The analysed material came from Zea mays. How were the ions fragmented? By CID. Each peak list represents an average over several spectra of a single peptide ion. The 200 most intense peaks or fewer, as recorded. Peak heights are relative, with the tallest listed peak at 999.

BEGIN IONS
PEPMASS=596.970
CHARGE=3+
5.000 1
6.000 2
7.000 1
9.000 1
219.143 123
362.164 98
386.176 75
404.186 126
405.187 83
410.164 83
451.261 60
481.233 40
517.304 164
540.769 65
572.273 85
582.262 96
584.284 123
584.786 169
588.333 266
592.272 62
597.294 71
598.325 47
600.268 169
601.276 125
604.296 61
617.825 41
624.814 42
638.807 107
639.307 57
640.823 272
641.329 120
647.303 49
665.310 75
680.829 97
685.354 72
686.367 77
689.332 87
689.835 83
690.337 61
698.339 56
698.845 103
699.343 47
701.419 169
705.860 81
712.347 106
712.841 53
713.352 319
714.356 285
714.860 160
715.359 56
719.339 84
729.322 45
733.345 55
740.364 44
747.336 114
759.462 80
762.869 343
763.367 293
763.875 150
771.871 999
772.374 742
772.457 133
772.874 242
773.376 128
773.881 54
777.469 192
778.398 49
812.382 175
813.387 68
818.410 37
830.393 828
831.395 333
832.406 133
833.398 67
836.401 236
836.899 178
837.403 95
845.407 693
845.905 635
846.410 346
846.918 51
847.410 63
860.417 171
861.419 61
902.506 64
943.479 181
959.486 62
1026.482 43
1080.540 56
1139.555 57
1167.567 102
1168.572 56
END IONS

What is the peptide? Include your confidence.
{"VFDFLSHLPESLHTF": 0.99}

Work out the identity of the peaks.
404.19 = y(3) | 604.30 = y(5) | 733.35 = y(6) | 830.39 = y(7) | 943.48 = y(8) | 1080.54 = y(9) | 540.77 = y(9)++ | 1167.57 = y(10) | 584.28 = y(10)++ | 640.82 = y(11)++ | 771.87 = y(13)++ | 845.41 = y(14)++ | 362.16 = b(3) | 959.49 = b(8) | 812.38 = b(14)++ | 386.18 = y(3)-H2O | 762.87 = y(13)-H2O++ | 836.40 = y(14)-H2O++ | 219.14 = a(2) | 410.16 = int. FDF | 451.26 = int. LSHL | 665.31 = int. PESLHT | 584.79 = y(10)++ 13C | 641.33 = y(11)++ 13C | 763.37 = y(13)-H2O++ 13C | 763.88 = y(13)-H2O++ 13C2 | 772.37 = y(13)++ 13C | 772.87 = y(13)++ 13C2 | 773.38 = y(13)++ 13C3 | 831.40 = y(7) 13C | 832.41 = y(7) 13C2 | 833.40 = y(7) 13C3 | 836.90 = y(14)-H2O++ 13C | 837.40 = y(14)-H2O++ 13C2 | 845.91 = y(14)++ 13C | 846.41 = y(14)++ 13C2 | 846.92 = y(14)++ 13C3 | 1168.57 = y(10) 13C

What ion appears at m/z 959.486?
Peak at m/z 959.486, assigned b(8): the first 8 residues (VFDFLSHL), charge 1+.

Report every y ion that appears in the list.
y3, y5, y6, y7, y8, y9, y10, y11, y13 and y14.

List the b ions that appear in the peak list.
b3, b8 and b14.

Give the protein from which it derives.
Catalase isozyme 3 (CAT3, P18123), residues 174 to 188.